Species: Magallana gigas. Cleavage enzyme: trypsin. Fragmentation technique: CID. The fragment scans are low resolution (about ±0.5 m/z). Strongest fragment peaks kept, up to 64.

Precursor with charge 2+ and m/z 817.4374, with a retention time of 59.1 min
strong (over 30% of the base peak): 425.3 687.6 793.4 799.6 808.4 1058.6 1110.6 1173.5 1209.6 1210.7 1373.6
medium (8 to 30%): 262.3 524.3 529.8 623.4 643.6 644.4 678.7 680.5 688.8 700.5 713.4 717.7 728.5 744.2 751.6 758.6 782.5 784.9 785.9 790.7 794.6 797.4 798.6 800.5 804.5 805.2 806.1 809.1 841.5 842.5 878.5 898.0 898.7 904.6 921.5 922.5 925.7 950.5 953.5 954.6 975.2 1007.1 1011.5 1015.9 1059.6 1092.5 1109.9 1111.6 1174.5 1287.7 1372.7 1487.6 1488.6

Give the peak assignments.
262.3: y2 | 425.3: y3 | 524.3: y4 | 529.8: y9++ | 623.4: y5 | 687.6: y12++ | 713.4: b6 | 793.4: y7 | 794.6: y7 isotope | 808.4: p-H2O++ | 841.5: b7 | 842.5: b7 isotope | 921.5: y8 | 922.5: y8 isotope | 1011.5: b9 | 1058.6: y9 | 1059.6: y9 isotope | 1092.5: b10-H2O | 1110.6: b10 | 1111.6: b10 isotope | 1173.5: y10 | 1174.5: y10 isotope | 1209.6: b11 | 1210.7: b11 isotope | 1372.7: b12 | 1373.6: y12 | 1487.6: b13 | 1488.6: b13 isotope

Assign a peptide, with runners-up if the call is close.
FLSLDHQGLVVYDK
How sure: 99%
Competing matches: -

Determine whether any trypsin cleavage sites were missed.
None were missed.